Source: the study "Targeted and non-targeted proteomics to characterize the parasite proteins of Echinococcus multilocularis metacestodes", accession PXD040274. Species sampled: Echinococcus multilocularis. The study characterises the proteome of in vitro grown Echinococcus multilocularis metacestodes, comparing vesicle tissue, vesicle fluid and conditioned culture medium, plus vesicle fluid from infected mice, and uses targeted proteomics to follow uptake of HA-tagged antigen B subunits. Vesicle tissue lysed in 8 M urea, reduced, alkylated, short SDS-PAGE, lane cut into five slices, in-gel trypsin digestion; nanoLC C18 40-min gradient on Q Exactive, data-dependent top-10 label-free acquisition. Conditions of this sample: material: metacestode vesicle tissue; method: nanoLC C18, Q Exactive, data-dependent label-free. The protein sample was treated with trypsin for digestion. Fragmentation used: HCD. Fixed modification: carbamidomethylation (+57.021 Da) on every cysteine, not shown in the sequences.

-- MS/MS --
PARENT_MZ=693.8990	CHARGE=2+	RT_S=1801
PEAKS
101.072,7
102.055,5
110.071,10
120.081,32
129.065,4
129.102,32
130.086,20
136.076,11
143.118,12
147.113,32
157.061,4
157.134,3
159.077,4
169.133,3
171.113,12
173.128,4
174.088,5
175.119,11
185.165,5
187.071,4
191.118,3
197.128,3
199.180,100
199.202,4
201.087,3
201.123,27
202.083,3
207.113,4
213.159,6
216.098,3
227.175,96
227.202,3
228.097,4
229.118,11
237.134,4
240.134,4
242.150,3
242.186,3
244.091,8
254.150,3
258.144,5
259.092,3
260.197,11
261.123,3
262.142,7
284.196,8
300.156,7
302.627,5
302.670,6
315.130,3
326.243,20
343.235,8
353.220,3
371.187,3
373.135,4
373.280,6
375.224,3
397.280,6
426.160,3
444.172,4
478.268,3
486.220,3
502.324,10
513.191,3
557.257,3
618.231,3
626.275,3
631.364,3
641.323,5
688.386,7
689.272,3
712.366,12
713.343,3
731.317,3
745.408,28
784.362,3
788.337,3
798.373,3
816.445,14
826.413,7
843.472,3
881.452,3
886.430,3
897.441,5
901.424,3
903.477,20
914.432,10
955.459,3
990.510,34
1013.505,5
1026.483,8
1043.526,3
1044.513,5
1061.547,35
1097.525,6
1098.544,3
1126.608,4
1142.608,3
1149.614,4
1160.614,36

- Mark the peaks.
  [(199.180, "a(2)"), (227.175, "b(2)"), (1160.614, "y(12)"), (1061.547, "y(11)"), (990.510, "y(10)"), (129.102, "y(1)-H2O"), (147.113, "y(1)"), (745.408, "y(7)"), (903.477, "y(9)"), (326.243, "b(3)"), (130.086, "y(1)-NH3"), (816.445, "y(8)"), (171.113, "int. VA"), (143.118, "int. VA-CO"), (260.197, "y(2)"), (502.324, "y(4)"), (244.091, "int. GGE"), (284.196, "int. IVA"), (101.072, "int. AG-CO"), (688.386, "y(6)"), (373.280, "y(3)"), (213.159, "int. IV"), (397.280, "b(4)"), (185.165, "int. IV-CO"), (102.055, "imm. E"), (1044.513, "y(11)-NH3"), (258.144, "int. VAS"), (240.134, "int. VAS-H2O"), (187.071, "int. GE"), (373.135, "int. GGEE"), (129.065, "int. AG"), (159.077, "int. AS"), (631.364, "y(5)"), (259.092, "int. EE"), (315.130, "int. AGGE"), (216.098, "int. SAG"), (1043.526, "y(11)-H2O"), (1142.608, "y(12)-H2O"), (242.186, "y(2)-H2O")]

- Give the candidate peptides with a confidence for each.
  IIVASSAGGEELLK (confidence 0.99)

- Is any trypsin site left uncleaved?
  No missed cleavages.

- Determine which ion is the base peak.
  The ion a(2) gives the peak at m/z 199.180; it corresponds to the first 2 residues (II), charge 1+, minus CO.

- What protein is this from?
  p30 dbc protein (A0A068Y9Q0), residues 720 to 733.